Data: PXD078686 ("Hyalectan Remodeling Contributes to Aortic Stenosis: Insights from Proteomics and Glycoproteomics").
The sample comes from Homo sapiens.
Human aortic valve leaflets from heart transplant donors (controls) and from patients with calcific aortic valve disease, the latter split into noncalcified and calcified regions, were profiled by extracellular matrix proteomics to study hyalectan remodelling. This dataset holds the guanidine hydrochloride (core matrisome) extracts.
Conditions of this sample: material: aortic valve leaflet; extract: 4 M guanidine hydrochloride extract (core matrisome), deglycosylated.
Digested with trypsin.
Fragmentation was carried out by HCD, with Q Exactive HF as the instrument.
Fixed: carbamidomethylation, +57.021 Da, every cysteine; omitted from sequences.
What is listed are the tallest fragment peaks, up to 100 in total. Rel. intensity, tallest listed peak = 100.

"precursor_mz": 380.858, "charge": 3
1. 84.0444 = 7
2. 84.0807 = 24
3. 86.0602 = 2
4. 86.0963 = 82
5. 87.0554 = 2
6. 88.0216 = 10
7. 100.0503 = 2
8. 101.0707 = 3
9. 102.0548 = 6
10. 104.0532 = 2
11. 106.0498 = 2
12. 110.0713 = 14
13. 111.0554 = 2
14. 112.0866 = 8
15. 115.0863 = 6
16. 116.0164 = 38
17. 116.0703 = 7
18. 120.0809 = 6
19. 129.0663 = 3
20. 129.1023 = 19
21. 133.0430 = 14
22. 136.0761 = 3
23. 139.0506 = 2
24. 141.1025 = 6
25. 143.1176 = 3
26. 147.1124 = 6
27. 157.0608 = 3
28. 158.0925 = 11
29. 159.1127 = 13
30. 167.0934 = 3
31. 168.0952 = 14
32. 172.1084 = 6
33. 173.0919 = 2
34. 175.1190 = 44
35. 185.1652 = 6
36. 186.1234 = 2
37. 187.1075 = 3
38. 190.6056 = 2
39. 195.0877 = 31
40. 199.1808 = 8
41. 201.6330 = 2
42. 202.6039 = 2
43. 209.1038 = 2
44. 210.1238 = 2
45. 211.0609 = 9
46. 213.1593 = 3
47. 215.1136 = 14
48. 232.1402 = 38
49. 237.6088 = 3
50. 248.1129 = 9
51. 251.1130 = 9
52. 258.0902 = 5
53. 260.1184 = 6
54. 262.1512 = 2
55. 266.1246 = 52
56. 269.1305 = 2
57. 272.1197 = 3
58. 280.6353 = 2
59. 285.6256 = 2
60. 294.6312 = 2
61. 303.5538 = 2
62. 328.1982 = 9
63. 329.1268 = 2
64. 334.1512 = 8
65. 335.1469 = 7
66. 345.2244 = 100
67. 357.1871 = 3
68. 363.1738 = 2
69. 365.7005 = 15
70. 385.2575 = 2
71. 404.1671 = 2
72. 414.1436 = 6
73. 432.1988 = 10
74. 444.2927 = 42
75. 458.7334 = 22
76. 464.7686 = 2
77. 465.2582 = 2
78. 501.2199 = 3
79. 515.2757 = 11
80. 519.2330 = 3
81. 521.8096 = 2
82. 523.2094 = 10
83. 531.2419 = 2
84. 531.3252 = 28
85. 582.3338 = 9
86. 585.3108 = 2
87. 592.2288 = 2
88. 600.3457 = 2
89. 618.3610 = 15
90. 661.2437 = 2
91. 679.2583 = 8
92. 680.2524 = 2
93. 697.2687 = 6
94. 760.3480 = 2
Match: GHAPCSSVLGR 0.99
Molecular formula: C46H77N17O15S
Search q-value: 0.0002
Observed mass: 1139.552 Da
Fragment annotation:
ion	m/z
y(3)	345.2244
Imm-L/I	86.0963
b(3)	266.1246
y(1)	175.1190
y(4)	444.2927
y(2)	232.1402
b(2)	195.0877
y(5)	531.3252
y(6)	618.3610
y(2)-NH3	215.1136
Imm-H	110.0713
Imm-C(cam)	133.0430
SV-CO internal	159.1127
y(1)-NH3	158.0925
b(5)	523.2094
b(3)-H2O	248.1129
y(3)-NH3	328.1982
b(7)-H2O	679.2583
Imm-R-NH3	112.0866
VL-CO internal	185.1652
b(7)	697.2687
PC internal	258.0902
SV internal	187.1075
a(2)	167.0934
VL internal	213.1593
b(4)	363.1738
y(6)-H2O	600.3457
HA internal	209.1038
b(6)-H2O	592.2288
APC internal	329.1268